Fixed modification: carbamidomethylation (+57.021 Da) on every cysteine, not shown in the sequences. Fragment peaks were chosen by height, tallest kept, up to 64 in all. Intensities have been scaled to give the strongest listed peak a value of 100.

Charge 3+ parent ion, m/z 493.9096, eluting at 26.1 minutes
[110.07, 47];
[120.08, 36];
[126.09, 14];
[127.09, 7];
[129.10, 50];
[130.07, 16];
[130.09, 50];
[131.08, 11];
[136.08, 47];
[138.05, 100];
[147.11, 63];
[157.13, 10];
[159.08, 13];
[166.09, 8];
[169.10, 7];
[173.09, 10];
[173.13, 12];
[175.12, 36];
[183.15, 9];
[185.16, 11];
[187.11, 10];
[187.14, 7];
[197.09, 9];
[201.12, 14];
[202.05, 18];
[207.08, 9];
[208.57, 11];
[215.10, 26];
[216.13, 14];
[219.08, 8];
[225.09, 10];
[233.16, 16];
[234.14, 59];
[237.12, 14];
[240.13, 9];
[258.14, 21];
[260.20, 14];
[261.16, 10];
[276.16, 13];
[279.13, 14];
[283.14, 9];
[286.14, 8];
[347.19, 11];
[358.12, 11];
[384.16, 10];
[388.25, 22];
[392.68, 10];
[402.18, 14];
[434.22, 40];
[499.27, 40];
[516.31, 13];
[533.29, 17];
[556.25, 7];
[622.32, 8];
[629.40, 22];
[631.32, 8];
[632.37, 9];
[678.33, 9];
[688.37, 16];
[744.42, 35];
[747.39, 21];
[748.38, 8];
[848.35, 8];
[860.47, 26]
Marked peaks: 147.11 y1 +K, 276.16 y2 +E, 347.19 y3 +A, 434.22 y4 +S, 533.29 y5 +V, 632.37 y6 +V, 747.39 y7 +D, 860.47 y8 +L, 499.27 y9^2+ +H, 631.32 y11^2+ +TY, 219.08 b2 +AM[Oxidation], 848.35 b7, 129.10 y1-H2O, 130.09 y1-NH3, 258.14 y2-H2O, 622.32 y11-H2O^2+, 556.25 b5-CH4SO, 384.16 internal-TYH-H2O, 402.18 internal-TYH, 110.07 immonium H, 136.08 immonium Y
Suggested sequence: AM[Oxidation]TYHLDVVSAEK 99%
Elemental formula: C64H102N16O22S
Theoretical neutral mass: 1478.7075 Da
Mass error: -0.4 ppm
Explained intensity: 42%
Order not fixed by the main ion series: A1-M2, T3-Y4

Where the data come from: The digesting enzyme was trypsin. The mass spectrometer used was Q Exactive, with HCD as the fragmentation method.